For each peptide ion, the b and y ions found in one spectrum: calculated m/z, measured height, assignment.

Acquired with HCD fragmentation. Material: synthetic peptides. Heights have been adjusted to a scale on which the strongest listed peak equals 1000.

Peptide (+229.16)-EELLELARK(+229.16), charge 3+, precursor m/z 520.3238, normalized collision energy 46
peak(266.692, 10) y2 2+; peak(302.211, 40) y3 2+;
peak(358.753, 130) y4 2+; peak(359.213, 190) b1;
peak(376.276, 350) y1; peak(423.274, 20) y5 2+;
peak(479.816, 30) y6 2+; peak(488.255, 760) b2;
peak(532.377, 10) y2; peak(536.358, 60) y7 2+;
peak(592.348, 40) b8 2+; peak(600.879, 60) y8 2+;
peak(601.339, 1000) b3; peak(603.414, 10) y3;
peak(714.424, 380) b4; peak(716.498, 30) y4;
peak(843.466, 370) b5; peak(845.541, 50) y5;
peak(956.550, 60) b6; peak(958.625, 50) y6;
peak(1071.709, 20) y7

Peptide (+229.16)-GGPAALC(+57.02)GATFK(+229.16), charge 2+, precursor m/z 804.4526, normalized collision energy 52
peak(287.192, 730) b1; peak(344.213, 1000) b2;
peak(376.276, 270) y1; peak(441.266, 220) b3;
peak(512.303, 730) b4; peak(523.344, 80) y2;
peak(583.340, 360) b5; peak(624.392, 30) y3;
peak(695.429, 10) y4; peak(696.424, 70) b6;
peak(752.450, 10) y5; peak(856.455, 20) b7;
peak(913.476, 10) b8

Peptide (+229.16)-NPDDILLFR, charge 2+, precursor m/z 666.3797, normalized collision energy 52
peak(175.119, 490) y1; peak(322.187, 90) y2;
peak(344.213, 510) b1; peak(435.271, 50) y3;
peak(441.266, 40) b2; peak(548.355, 40) y4;
peak(556.293, 170) b3; peak(661.440, 150) y5;
peak(671.320, 1000) b4; peak(776.466, 60) y6;
peak(784.404, 90) b5; peak(891.493, 10) y7;
peak(897.488, 20) b6

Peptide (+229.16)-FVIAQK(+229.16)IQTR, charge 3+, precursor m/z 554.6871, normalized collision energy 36
peak(175.119, 731) y1; peak(276.167, 96) y2;
peak(377.239, 442) b1; peak(404.225, 77) y3;
peak(437.787, 38) y5 2+; peak(476.307, 577) b2;
peak(501.816, 58) y6 2+; peak(517.309, 154) y4;
peak(537.335, 250) y7 2+; peak(573.376, 1000) b6 2+;
peak(589.391, 577) b3; peak(593.877, 442) y8 2+;
peak(629.918, 423) b7 2+; peak(643.411, 635) y9 2+;
peak(660.428, 289) b4; peak(693.947, 461) b8 2+;
peak(744.471, 500) b9 2+; peak(788.487, 135) b5;
peak(874.567, 115) y5; peak(1002.626, 135) y6;
peak(1073.663, 327) y7; peak(1186.747, 173) y8;
peak(1285.815, 77) y9

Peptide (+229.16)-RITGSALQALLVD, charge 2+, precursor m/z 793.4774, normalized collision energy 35
peak(233.113, 50) y2; peak(386.271, 10) b1;
peak(408.250, 20) b6 2+; peak(464.793, 50) b7 2+;
peak(528.822, 610) b8 2+; peak(564.340, 1000) b9 2+;
peak(620.882, 450) b10 2+; peak(677.424, 130) b11 2+;
peak(726.959, 10) b12 2+; peak(815.494, 20) b6;
peak(928.578, 50) b7; peak(1056.636, 30) b8;
peak(1127.673, 80) b9; peak(1240.757, 50) b10;
peak(1353.842, 10) b11

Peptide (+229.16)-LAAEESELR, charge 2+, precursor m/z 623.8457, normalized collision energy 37
peak(175.119, 880) y1; peak(288.203, 1000) y2;
peak(343.254, 440) b1; peak(414.291, 270) b2;
peak(485.328, 290) b3; peak(504.278, 330) y4;
peak(614.371, 470) b4; peak(633.320, 260) y5;
peak(743.414, 530) b5; peak(762.363, 70) y6;
peak(830.446, 390) b6; peak(833.400, 190) y7;
peak(904.437, 630) y8; peak(959.488, 800) b7;
peak(1072.572, 270) b8

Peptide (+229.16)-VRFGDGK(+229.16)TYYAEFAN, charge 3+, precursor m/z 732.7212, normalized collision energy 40
peak(133.061, 1000) y1; peak(204.098, 350) y2;
peak(243.174, 100) b2 2+; peak(329.239, 110) b1;
peak(402.732, 540) b5 2+; peak(485.340, 60) b2;
peak(609.872, 90) b7 2+; peak(660.395, 120) b8 2+;
peak(741.927, 280) b9 2+; peak(804.457, 520) b5;
peak(823.459, 310) b10 2+; peak(858.977, 260) b11 2+;
peak(861.478, 40) b6; peak(923.499, 180) b12 2+

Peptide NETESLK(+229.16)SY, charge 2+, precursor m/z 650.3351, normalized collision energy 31
peak(182.081, 150) y1; peak(244.093, 420) b2;
peak(269.113, 60) y2; peak(345.140, 130) b3;
peak(559.798, 110) b8 2+; peak(626.371, 620) y3;
peak(739.455, 330) y4; peak(826.487, 1000) y5;
peak(955.530, 650) y6; peak(1056.578, 870) y7